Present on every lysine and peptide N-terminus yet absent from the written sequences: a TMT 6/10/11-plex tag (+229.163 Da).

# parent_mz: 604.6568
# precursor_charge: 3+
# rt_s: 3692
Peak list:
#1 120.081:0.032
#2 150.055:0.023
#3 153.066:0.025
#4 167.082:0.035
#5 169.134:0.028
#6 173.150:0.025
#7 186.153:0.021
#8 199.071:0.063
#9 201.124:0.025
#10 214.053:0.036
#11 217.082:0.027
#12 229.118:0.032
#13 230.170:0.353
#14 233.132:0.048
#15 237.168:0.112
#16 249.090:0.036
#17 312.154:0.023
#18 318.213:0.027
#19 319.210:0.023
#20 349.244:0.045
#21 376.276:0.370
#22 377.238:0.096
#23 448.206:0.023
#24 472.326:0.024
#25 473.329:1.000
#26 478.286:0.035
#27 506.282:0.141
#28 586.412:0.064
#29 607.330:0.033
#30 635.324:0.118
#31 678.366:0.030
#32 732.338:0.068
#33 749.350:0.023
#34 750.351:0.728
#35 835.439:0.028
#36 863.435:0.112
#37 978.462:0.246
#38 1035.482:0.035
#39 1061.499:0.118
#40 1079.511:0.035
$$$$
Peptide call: FEEDLDTM[Oxidation]LPK
Probability correct: 99%
Theoretical neutral mass: 1810.9428 Da
Precursor error: +3.2 ppm
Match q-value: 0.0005
Observed mass: 1810.949 Da
Stretches of unproven order: none
Annotated peaks:
imm. F	120.081
DT-H2O internal	199.071
DL-CO internal	201.124
DT internal	217.082
DL internal	229.118
cleaved tag	230.170
y2++	237.168
TM[Oxidation] internal	249.090
a1	349.244
y1	376.276
b1	377.238
y2	473.329
a2	478.286
b2	506.282
y3	586.412
a3	607.330
b3	635.324
b4-H2O	732.338
b4	750.351
a5	835.439
b5	863.435
b6	978.462
b7-H2O	1061.499
b7	1079.511

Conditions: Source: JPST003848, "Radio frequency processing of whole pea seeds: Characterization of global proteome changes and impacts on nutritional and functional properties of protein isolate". The sample originates from Lathyrus oleraceus subsp. oleraceus. The sample: material: seed protein isolate. Protein cleavage by trypsin. Fragmentation: HCD; instrument: Q Exactive.